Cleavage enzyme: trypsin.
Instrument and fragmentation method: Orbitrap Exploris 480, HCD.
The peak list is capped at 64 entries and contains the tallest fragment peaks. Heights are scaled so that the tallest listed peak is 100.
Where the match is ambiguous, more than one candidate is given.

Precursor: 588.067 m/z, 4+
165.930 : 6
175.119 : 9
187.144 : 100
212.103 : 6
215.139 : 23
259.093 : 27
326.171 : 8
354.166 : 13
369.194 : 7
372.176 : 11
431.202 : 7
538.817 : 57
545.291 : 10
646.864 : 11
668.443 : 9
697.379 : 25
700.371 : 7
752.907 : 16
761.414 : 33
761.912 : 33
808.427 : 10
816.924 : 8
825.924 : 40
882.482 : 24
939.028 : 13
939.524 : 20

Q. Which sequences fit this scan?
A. TIEELLEQTTDHRDGLPLLR
Certainty: almost certain, 99%

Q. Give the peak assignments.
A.
* 175.119 = y_1
* 668.443 = y_6
* 538.817 = y_9 2+
* 646.864 = y_11 2+
* 697.379 = y_12 2+
* 761.414 = y_13 2+
* 825.924 = y_14 2+
* 882.482 = y_15 2+
* 939.028 = y_16 2+
* 215.139 = b_2
* 752.907 = y_13-NH3 2+
* 816.924 = y_14-H2O 2+
* 326.171 = b_3-H2O
* 187.144 = a_2
* 259.093 = internal EE
* 354.166 = internal IEE-H2O
* 372.176 = internal IEE
* 761.912 = y_13 2+ isotope
* 939.524 = y_16 2+ isotope